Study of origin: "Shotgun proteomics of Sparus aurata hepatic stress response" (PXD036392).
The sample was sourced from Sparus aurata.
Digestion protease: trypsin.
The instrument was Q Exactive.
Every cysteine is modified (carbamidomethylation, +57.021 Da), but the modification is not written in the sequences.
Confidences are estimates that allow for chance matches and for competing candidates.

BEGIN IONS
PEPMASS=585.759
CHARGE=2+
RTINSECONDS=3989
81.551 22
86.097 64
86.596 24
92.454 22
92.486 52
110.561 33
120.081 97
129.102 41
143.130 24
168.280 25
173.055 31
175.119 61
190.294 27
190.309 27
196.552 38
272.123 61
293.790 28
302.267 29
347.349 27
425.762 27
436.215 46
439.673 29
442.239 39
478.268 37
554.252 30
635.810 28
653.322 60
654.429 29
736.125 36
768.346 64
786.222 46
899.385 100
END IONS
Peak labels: 175.119 [y1] | 554.252 [y4] | 653.322 [y5] | 768.346 [y6] | 899.385 [y7] | 173.055 [b2] | 272.123 [b3]
Match: DGVMDVDTYR
Probability correct: 99%
Mods: none
Monoisotopic mass: 1169.5023 Da
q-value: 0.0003
Source protein: Complement component C9 (c9, A0A671XHX8)
Protein positions: 435-444
Species: Sparus aurata
Order not fixed by the main ion series: D1-G2, D7-Y9